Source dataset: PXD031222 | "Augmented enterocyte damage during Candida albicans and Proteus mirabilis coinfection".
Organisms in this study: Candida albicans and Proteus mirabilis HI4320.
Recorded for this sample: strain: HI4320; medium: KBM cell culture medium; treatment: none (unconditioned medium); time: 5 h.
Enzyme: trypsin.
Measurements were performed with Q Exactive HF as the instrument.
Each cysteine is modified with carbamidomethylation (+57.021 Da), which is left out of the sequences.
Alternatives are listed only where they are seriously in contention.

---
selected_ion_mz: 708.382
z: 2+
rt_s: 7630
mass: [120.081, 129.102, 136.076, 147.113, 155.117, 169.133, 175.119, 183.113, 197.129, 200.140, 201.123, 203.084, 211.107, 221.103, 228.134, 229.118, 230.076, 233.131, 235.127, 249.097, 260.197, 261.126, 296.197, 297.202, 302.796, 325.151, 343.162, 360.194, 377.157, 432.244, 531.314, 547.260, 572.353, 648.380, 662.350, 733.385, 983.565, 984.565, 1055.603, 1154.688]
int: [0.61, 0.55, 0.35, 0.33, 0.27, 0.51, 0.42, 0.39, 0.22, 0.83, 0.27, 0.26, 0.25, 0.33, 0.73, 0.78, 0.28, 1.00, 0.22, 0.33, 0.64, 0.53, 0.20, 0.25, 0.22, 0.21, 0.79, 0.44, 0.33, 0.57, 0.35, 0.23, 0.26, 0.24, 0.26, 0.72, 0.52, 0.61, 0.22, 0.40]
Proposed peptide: LDNLNIAMVGDLK
How sure: 0.99
Modified residues: none | Elemental formula: C61H106N16O20S | Intensity explained: 35% | Protein: Aspartate carbamoyltransferase catalytic subunit (pyrB, B4F2M2) | Organism: Proteus mirabilis
Marked peaks:
343.16 → b3
229.12 → b2
733.39 → y7
260.20 → y2
432.24 → y4
129.10 → y1-18
531.31 → y5
147.11 → y1
201.12 → a2
662.35 → y6
211.11 → b2-18
1055.60 → y10-18
325.15 → b3-18